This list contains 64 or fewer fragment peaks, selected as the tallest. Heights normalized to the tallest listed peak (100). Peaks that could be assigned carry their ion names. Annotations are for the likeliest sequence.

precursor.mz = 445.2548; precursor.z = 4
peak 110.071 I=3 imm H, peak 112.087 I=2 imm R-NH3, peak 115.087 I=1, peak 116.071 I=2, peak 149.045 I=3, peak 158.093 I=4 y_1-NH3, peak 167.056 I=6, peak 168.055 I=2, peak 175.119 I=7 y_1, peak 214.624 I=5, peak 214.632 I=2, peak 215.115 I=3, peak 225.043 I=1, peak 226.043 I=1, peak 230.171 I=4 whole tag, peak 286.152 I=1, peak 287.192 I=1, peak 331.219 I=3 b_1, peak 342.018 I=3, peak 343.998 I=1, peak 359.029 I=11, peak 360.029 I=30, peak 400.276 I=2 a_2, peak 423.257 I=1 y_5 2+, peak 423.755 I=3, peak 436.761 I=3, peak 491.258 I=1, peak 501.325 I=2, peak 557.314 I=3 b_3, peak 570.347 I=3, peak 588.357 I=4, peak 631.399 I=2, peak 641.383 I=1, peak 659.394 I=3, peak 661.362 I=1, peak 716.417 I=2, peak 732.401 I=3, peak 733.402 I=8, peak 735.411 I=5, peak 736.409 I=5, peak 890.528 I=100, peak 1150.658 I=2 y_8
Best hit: (+229.16)-TPEAPAHSEK(+229.16)PR (90%)
PTMs: a TMT 6/10/11-plex tag on the N-terminus and a TMT 6/10/11-plex tag on K10; Theoretical neutral mass: 1776.9888 Da; Matched intensity: 13%; Backbone bonds with an ion: 5 of 11; Neutral mass: 1776.990 Da

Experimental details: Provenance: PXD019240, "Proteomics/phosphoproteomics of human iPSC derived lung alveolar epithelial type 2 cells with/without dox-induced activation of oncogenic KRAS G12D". Organism(s): Homo sapiens. Sample conditions: strain: iPSC line with NKX2-1 GFP and SFTPC tdTomato reporters; material: iPSC-derived alveolar epithelial type 2 cells; genotype: doxycycline-inducible KRAS G12D in AAVS1; extract: whole proteome; tmt mix: doxycycline vs vehicle. Proteins were subjected to digestion with trypsin. Tandem mass spectra were obtained on Q Exactive HF-X. These are deconvoluted peaks, so an ion of higher charge, the precursor included, can appear at its 1+ m/z.